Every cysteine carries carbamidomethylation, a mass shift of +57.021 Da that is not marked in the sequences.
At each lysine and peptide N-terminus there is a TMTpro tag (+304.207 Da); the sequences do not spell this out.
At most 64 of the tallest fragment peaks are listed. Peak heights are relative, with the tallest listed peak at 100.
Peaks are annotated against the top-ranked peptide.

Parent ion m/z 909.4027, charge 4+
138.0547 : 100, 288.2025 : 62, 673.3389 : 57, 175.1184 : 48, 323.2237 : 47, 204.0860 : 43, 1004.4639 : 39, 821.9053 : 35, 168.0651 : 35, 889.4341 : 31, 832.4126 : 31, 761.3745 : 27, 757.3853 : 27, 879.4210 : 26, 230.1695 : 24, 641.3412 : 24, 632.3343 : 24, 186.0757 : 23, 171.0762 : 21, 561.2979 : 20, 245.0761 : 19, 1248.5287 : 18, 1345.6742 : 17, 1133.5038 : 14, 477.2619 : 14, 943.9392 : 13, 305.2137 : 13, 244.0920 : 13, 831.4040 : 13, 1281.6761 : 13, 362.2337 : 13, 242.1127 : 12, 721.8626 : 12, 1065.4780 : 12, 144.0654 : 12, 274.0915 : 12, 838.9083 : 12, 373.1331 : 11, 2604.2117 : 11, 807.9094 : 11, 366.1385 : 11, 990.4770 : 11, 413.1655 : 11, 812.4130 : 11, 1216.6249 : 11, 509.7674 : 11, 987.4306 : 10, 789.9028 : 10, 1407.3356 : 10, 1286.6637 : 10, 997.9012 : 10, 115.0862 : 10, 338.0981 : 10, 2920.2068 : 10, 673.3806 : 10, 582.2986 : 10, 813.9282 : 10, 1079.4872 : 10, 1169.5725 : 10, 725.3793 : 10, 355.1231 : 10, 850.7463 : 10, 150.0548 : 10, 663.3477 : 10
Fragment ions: 175.1184 y_1, 288.2025 y_2, 561.2979 y_5, 632.3343 y_6, 761.3745 y_7, 832.4126 y_8, 889.4341 y_9, 1004.4639 y_10, 1133.5038 y_11, 1248.5287 y_12, 812.4130 b_5, 1216.6249 b_9, 1345.6742 b_10, 673.3389 b_10(2+), 721.8626 b_11(2+), 757.3853 b_12(2+), 821.9053 b_13(2+), 879.4210 b_14(2+), 943.9392 b_15(2+), 1065.4780 b_17(2+), 987.4306 y_10-NH3, 1281.6761 b_10-CH4SO, 244.0920 internal-QD, 245.0761 internal-EN(deam), 355.1231 internal-N(deam)EQ-H2O, 373.1331 internal-N(deam)EQ, 413.1655 internal-PAEN(deam), 305.2137 cleaved tag
Rank 1: TAM(ox)STPHVAEPAEN(deam)EQDEQDEN(deam)GAEASADLR (firm)
PTMs: oxidation on M3, deamidation on N14 and deamidation on N22
Explained intensity: 51%
Measured neutral mass: 3633.582 Da

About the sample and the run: This sample is of Homo sapiens origin. Protease: trypsin. Fragment spectra were generated by HCD and measured on Orbitrap Exploris 480.